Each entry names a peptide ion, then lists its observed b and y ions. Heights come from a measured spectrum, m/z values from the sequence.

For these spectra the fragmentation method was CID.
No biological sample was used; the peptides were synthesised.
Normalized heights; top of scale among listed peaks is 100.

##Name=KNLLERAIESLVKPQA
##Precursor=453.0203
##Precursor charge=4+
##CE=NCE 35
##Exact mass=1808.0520
# m/z | INTENSITY | ion
634.372 | 100 | b11(2+)
577.830 | 97 | b10(2+)
542.330 | 83 | y5
443.261 | 20 | y4
385.556 | 20 | b10(3+)
534.314 | 19 | b9(2+)
271.668 | 18 | y5(2+)
683.906 | 9 | b12(2+)
328.211 | 7 | y6(2+)
371.727 | 7 | y7(2+)
469.793 | 5 | b8(2+)
315.166 | 4 | y3
436.248 | 4 | y8(2+)
423.250 | 4 | b11(3+)
356.229 | 3 | b3
356.545 | 3 | b9(3+)
531.323 | 3 | b14(3+)
598.356 | 2 | b5
742.446 | 2 | y7
655.414 | 2 | y6
498.972 | 1 | b13(3+)
560.993 | 1 | y15(3+)
235.160 | 1 | b4(2+)
606.359 | 1 | y11(2+)
456.273 | 1 | b12(3+)
313.531 | 1 | b8(3+)
243.145 | 1 | b2
377.732 | 1 | b6(2+)
522.979 | 1 | y14(3+)
796.480 | 1 | b14(2+)
727.422 | 1 | y13(2+)
528.308 | 1 | y10(2+)
747.954 | 1 | b13(2+)
485.284 | 1 | y13(3+)
275.836 | 1 | b7(3+)
222.134 | 1 | y4(2+)
252.157 | 1 | b6(3+)
825.494 | 1 | b7
754.457 | 1 | b6
447.589 | 1 | y12(3+)
871.488 | 1 | y8
938.578 | 1 | b8
END

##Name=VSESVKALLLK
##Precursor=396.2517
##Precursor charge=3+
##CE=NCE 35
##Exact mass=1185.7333
# m/z | INTENSITY | ion
544.340 | 100 | y10(2+)
500.824 | 15 | y9(2+)
436.302 | 3 | y8(2+)
187.108 | 2 | b2
187.144 | 2 | y3(2+)
557.402 | 1 | y5
373.281 | 1 | y3
147.113 | 1 | y1
927.551 | 1 | b9
343.252 | 1 | y6(2+)
260.197 | 1 | y2
486.365 | 1 | y4
685.497 | 1 | y6
315.676 | 1 | b6(2+)
279.205 | 1 | y5(2+)
403.182 | 1 | b4
871.598 | 1 | y8
351.195 | 1 | b7(2+)
464.279 | 1 | b9(2+)
520.821 | 1 | b10(2+)
701.383 | 1 | b7
814.467 | 1 | b8
243.686 | 1 | y4(2+)
630.346 | 1 | b6
784.565 | 1 | y7
407.737 | 1 | b8(2+)
392.786 | 1 | y7(2+)
END

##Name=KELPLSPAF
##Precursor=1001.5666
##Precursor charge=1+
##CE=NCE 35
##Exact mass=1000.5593
# m/z | INTENSITY | ion
668.398 | 100 | b6
631.345 | 73 | y6
744.429 | 29 | y7
334.176 | 23 | y3
581.366 | 18 | b5
421.208 | 16 | y4
836.488 | 15 | b8
468.282 | 8 | b4
371.229 | 7 | b3
765.451 | 6 | b7
534.292 | 2 | y5
873.472 | 1 | y8
END

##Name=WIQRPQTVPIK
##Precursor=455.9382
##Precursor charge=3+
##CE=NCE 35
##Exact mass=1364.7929
# m/z | INTENSITY | ion
533.822 | 100 | y9(2+)
590.364 | 34 | y10(2+)
300.171 | 16 | b2
469.793 | 16 | y8(2+)
428.229 | 6 | b3
553.809 | 3 | b9(2+)
610.351 | 2 | b10(2+)
357.250 | 2 | y3
292.669 | 2 | b4(2+)
147.113 | 1 | y1
505.283 | 1 | b8(2+)
782.477 | 1 | y7
405.224 | 1 | b6(2+)
584.330 | 1 | b4
341.195 | 1 | b5(2+)
343.216 | 1 | y6(2+)
557.366 | 1 | y5
1009.558 | 1 | b8
685.424 | 1 | y6
456.318 | 1 | y4
279.186 | 1 | y5(2+)
260.197 | 1 | y2
END

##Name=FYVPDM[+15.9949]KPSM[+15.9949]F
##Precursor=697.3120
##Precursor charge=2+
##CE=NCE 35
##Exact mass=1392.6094
# m/z | INTENSITY | ion
984.417 | 100 | y8
542.246 | 47 | y9(2+)
311.139 | 44 | b2
492.712 | 43 | y8(2+)
410.207 | 22 | b3
772.337 | 11 | y6
1083.485 | 10 | y9
614.772 | 8 | b10(2+)
497.206 | 4 | y4
622.287 | 4 | b5
623.778 | 3 | y10(2+)
625.301 | 2 | y5
887.364 | 2 | y7
897.417 | 2 | b7
769.323 | 1 | b6
507.260 | 1 | b4
313.122 | 1 | y2
313.154 | 1 | y5(2+)
541.255 | 1 | b9(2+)
1081.502 | 1 | b9
444.186 | 1 | y7(2+)
400.154 | 1 | y3
994.470 | 1 | b8
1228.538 | 1 | b10
449.212 | 1 | b7(2+)
1246.548 | 1 | y10
END

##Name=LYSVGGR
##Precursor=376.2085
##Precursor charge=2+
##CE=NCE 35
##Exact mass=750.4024
# m/z | INTENSITY | ion
475.262 | 100 | y5
277.155 | 51 | b2
289.162 | 10 | y3
388.230 | 6 | y4
364.187 | 6 | b3
638.326 | 3 | y6
463.255 | 2 | b4
232.140 | 1 | y2
520.277 | 1 | b5
175.119 | 1 | y1
319.666 | 1 | y6(2+)
238.135 | 1 | y5(2+)
577.298 | 1 | b6
END

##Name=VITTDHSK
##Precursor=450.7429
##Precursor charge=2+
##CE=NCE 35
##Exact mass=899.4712
# m/z | INTENSITY | ion
688.326 | 100 | y6
213.160 | 18 | b2
344.667 | 11 | y6(2+)
587.278 | 9 | y5
401.209 | 7 | y7(2+)
371.204 | 3 | y3
314.207 | 3 | b3
415.255 | 3 | b4
801.410 | 3 | y7
486.231 | 2 | y4
667.341 | 2 | b6
754.373 | 2 | b7
234.145 | 2 | y2
530.282 | 1 | b5
147.113 | 1 | y1
243.619 | 1 | y4(2+)
294.143 | 1 | y5(2+)
334.174 | 1 | b6(2+)
END

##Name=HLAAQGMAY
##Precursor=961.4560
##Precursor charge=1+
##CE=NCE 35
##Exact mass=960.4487
# m/z | INTENSITY | ion
780.382 | 100 | b8
709.345 | 56 | b7
521.283 | 16 | b5
578.305 | 11 | b6
711.313 | 8 | y7
640.276 | 6 | y6
393.224 | 6 | b4
824.397 | 4 | y8
569.239 | 4 | y5
322.187 | 2 | b3
441.180 | 2 | y4
384.159 | 1 | y3
END

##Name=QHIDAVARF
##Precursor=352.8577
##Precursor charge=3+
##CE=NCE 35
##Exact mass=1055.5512
# m/z | INTENSITY | ion
393.224 | 100 | y3
565.273 | 32 | b5
332.674 | 21 | b6(2+)
246.650 | 20 | y4(2+)
492.293 | 9 | y4
283.140 | 6 | b5(2+)
322.187 | 6 | y2
494.236 | 5 | b4
282.169 | 5 | y5(2+)
247.622 | 5 | b4(2+)
197.116 | 5 | y3(2+)
166.086 | 4 | y1
563.330 | 3 | y5
446.243 | 2 | b8(2+)
664.341 | 2 | b6
339.682 | 1 | y6(2+)
368.193 | 1 | b7(2+)
396.224 | 1 | y7(2+)
464.754 | 1 | y8(2+)
266.125 | 1 | b2
379.209 | 1 | b3
678.357 | 1 | y6
190.108 | 1 | b3(2+)
791.441 | 1 | y7
END